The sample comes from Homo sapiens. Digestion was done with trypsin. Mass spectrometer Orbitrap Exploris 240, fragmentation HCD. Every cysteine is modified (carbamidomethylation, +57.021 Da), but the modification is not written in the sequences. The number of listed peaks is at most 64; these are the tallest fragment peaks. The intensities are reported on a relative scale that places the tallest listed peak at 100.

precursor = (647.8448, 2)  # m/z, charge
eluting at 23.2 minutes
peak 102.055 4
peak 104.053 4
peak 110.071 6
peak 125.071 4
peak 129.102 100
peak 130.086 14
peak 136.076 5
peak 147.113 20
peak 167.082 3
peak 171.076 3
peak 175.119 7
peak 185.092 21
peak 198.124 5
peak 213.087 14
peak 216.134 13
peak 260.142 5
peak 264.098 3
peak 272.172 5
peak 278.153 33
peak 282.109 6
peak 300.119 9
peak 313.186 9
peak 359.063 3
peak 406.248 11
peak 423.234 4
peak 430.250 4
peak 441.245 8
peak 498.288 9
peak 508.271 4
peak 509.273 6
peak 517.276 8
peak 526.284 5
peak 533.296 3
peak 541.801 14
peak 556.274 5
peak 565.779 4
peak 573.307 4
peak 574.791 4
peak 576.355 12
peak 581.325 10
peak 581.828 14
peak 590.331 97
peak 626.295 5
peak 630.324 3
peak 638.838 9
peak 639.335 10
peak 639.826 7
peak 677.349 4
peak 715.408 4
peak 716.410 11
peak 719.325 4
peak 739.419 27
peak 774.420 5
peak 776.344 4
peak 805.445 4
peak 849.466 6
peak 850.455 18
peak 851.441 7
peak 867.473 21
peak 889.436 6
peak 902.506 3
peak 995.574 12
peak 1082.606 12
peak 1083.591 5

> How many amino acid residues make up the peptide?
Number of residues: 11.

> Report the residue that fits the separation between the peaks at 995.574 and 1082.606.
A difference of 87.032 is observed; it matches serine (S), residue mass 87.032.

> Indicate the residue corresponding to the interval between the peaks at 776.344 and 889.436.
Gap: 113.092 | Match: leucine or isoleucine (L/I) | Residue mass: 113.084

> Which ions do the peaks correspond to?
147.113	y1+ +K
278.153	y2+ +M
406.248	y3+ +K
576.355	y5+ +GL
739.419	y6+ +Y
867.473	y7+ +Q
995.574	y8+ +K
498.288	y8++
1082.606	y9+ +S
541.801	y9++
590.331	y10++ +P
213.087	b2+ +DP
300.119	b3+ +S
556.274	b5+ +KQ
719.325	b6+ +Y
776.344	b7+ +G
889.436	b8+ +L
509.273	b9++ +K
574.791	b10++ +M
129.102	y1-H2O+
130.086	y1-NH3+
260.142	y2-H2O+
850.455	y7-NH3+
533.296	y9-NH3++
581.325	y10-H2O++
581.828	y10-NH3++
282.109	b3-H2O+
565.779	b10-H2O++
185.092	a2+
638.838	precursor-H2O++
639.335	precursor-NH3++
198.124	internal-SK-H2O
216.134	internal-SK
313.186	internal-PSK
430.250	internal-GLKM
441.245	internal-PSKQ
104.053	M immonium
136.076	Y immonium

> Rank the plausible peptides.
DPSKQYGLKMK
Confidence: confident

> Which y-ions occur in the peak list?
y1, y2, y3, y5, y6, y7, y8, y9 and y10.

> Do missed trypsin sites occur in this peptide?
The missed-cleavage count is 2, with no cut after K4 and K9.